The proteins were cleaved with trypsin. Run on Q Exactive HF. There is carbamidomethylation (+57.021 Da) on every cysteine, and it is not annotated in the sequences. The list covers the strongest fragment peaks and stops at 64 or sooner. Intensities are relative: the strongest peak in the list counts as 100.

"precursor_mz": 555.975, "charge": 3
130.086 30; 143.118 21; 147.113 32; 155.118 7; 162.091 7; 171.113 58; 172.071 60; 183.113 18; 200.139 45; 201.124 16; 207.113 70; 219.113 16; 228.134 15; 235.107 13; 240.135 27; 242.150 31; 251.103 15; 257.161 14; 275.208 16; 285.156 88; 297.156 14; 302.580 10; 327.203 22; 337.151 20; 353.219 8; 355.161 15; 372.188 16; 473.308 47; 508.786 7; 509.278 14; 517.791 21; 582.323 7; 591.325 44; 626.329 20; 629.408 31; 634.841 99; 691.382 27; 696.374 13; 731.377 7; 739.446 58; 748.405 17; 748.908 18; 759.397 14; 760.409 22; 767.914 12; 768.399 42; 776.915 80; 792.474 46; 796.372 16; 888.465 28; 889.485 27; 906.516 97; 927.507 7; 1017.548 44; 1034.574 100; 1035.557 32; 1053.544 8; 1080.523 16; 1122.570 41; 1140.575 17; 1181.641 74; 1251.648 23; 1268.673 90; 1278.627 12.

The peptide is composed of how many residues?
Peptide length = 14 residues.

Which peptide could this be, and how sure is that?
IGNLSFQNYRPTKK
Chance of being right: 0.99

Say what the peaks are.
[(130.086, "y(1)-NH3"), (143.118, "a(2)"), (147.113, "y(1)"), (171.113, "b(2)"), (172.071, "GN internal"), (183.113, "LS-H2O internal"), (200.139, "NL-CO internal"), (201.124, "LS internal"), (207.113, "SF-CO internal"), (228.134, "NL internal"), (235.107, "SF internal"), (257.161, "a(3)"), (275.208, "y(2)"), (285.156, "b(3)"), (327.203, "PTK internal"), (372.188, "GNLS internal"), (473.308, "y(4)"), (508.786, "y(8)-H2O(2+)"), (509.278, "y(8)-NH3(2+)"), (517.791, "y(8)(2+)"), (582.323, "y(9)-H2O(2+)"), (591.325, "y(9)(2+)"), (626.329, "y(10)-NH3(2+)"), (629.408, "y(5)"), (634.841, "y(10)(2+)"), (691.382, "y(11)(2+)"), (748.405, "y(12)(2+)"), (748.908, "y(12)(2+) iso1"), (767.914, "y(13)-H2O(2+)"), (768.399, "y(13)-NH3(2+)"), (776.915, "y(13)(2+)"), (792.474, "y(6)"), (889.485, "y(7)-NH3"), (906.516, "y(7)"), (1017.548, "y(8)-NH3"), (1034.574, "y(8)"), (1181.641, "y(9)"), (1251.648, "y(10)-NH3"), (1268.673, "y(10)")]